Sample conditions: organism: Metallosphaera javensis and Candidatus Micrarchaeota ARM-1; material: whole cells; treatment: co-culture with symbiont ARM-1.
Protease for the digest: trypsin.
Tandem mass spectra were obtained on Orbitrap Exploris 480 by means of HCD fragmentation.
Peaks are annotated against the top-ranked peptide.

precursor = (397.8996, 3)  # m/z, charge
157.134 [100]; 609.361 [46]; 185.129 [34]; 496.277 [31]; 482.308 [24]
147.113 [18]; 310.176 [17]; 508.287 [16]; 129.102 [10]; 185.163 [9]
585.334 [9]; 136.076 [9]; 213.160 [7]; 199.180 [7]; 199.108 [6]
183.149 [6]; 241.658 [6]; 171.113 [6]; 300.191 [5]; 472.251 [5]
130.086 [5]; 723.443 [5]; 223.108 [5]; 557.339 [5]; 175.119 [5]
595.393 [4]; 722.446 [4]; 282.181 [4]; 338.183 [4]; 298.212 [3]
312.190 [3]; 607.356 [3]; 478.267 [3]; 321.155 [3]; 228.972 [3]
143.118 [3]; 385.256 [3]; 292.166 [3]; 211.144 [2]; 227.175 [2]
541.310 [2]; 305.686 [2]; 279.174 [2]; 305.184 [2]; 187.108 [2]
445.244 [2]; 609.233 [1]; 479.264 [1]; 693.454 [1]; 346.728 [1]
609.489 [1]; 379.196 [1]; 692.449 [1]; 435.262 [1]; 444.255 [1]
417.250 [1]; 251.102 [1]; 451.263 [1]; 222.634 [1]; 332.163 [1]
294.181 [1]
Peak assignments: {"y1 +R": 175.119, "y2 +Y": 338.183, "y3 +I": 451.263, "y4 +G": 508.287, "y5 +V": 607.356, "b4": 472.251, "b5 +L": 585.334, "y2-NH3": 321.155, "a4": 444.255, "a5": 557.339, "imm(Y)": 136.076}
Call: VRDTLVGIYR 0.90
PTMs: none
Chemical formula: C53H90N16O15
Theoretical neutral mass: 1190.6772 Da
Precursor error: -0.2 ppm
Measured neutral mass: 1190.677 Da
Residues the ladder does not order: V1-T4